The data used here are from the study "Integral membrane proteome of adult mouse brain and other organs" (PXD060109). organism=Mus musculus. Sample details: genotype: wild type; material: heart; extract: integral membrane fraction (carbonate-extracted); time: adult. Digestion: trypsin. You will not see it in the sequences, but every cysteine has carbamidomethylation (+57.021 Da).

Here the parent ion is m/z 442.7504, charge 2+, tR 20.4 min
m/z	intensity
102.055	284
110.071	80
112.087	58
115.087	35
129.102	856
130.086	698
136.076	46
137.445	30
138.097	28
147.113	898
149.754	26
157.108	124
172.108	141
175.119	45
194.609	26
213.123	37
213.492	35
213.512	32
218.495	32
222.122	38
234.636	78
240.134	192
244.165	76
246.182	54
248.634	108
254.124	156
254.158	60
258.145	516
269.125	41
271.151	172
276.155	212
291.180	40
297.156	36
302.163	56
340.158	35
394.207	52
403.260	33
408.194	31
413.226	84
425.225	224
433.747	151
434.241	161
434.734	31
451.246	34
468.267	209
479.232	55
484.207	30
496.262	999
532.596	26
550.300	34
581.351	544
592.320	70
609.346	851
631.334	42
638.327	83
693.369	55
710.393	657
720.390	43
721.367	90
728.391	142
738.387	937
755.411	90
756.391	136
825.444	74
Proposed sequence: RPGNALEK
Probability: 99%
Close rivals: nothing close
Modified residues: none | Precursor mass error: -1.5 ppm | Cleavages seen: 6 of 7 | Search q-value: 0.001 | From protein: Cytochrome b-c1 complex subunit 1, mitochondrial (Uqcrc1, Q9CZ13) | Location: 104-111 | Specificity: one end was not made by the enzyme | Residues whose order the peaks leave open: G3-N4
Explained peaks:
147.113,y1
276.155,y2
631.334,y6
728.391,y7
254.158,b2
425.225,b4
496.262,b5
248.634,b5 2+
609.346,b6
738.387,b7
129.102,y1-H2O
130.086,y1-NH3
258.145,y2-H2O
408.194,b4-NH3
479.232,b5-NH3
592.320,b6-NH3
721.367,b7-NH3
468.267,a5
581.351,a6
710.393,a7
433.747,precursor-H2O 2+
434.241,precursor-NH3 2+
269.125,internal-PGN
340.158,internal-PGNA
102.055,Imm-E
112.087,Imm-R-NH3